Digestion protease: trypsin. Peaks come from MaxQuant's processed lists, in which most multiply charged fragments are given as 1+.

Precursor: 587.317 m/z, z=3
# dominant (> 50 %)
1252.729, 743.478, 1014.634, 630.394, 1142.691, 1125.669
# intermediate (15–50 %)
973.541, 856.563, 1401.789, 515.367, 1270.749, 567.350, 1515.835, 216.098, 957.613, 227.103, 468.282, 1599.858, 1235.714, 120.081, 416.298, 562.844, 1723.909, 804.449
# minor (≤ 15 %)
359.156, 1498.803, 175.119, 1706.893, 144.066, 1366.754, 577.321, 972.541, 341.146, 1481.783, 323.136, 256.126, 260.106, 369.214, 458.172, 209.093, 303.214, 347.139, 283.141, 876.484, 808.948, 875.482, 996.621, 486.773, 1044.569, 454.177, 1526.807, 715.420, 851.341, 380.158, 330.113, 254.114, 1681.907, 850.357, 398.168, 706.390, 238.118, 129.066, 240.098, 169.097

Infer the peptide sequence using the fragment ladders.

Neutral mass 1758.929 Da (precursor m/z 587.317, 3+).

Series: y; read from: C-terminus; start: water plus a proton (19.018):
y1 175.119: +156.101 = R
y2 303.214: +128.095 = K
y3 416.298: +113.084 = L/I
y4 515.367: +99.069 = V
y5 630.394: +115.027 = D
y6 743.478: +113.084 = L/I
y7 856.563: +113.085 = L/I
y8 957.613: +101.050 = T
y9 1014.634: +57.021 = G
y10 1142.691: +128.057 = Q
y11 1270.749: +128.058 = Q
y12 1401.789: +131.040 = M
y13 1515.835: +114.046 = N
Remaining mass between the last y ion and MH+: 244.10 = tentatively F + P, or M(+15.99) + P, order unknown

b-ion series, N-terminus onward, starting at 1.007 (a proton):
b1 144.066: +143.059 = T with the terminal +42.01
b3 359.156: +215.090 = tentatively N + T, or Q + S, order unknown

Joining the ladders at b 144.066 and y 1515.835: 101.04 = T

The assignment is [+42.0106]-TTNMQQGTILDVLKR, and calculation gives its mass as 1758.930 Da. The mass differences alone cannot distinguish L from I.

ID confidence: confident
Ions assigned:
144.066: b1+
175.119: y1+
216.098: int. TN
227.103: b2-H2O+
260.106: int. MQ
303.214: y2+
341.146: b3-H2O+
347.139: int. TNM
359.156: b3+
416.298: y3+
515.367: y4+
562.844: y10-H2O++
630.394: y5+
743.478: y6+
808.948: y14++
856.563: y7+
957.613: y8+
996.621: y9-H2O+
1014.634: y9+
1125.669: y10-NH3+
1142.691: y10+
1252.729: y11-H2O+
1270.749: y11+
1401.789: y12+
1498.803: y13-NH3+
1515.835: y13+
1599.858: y14-NH3+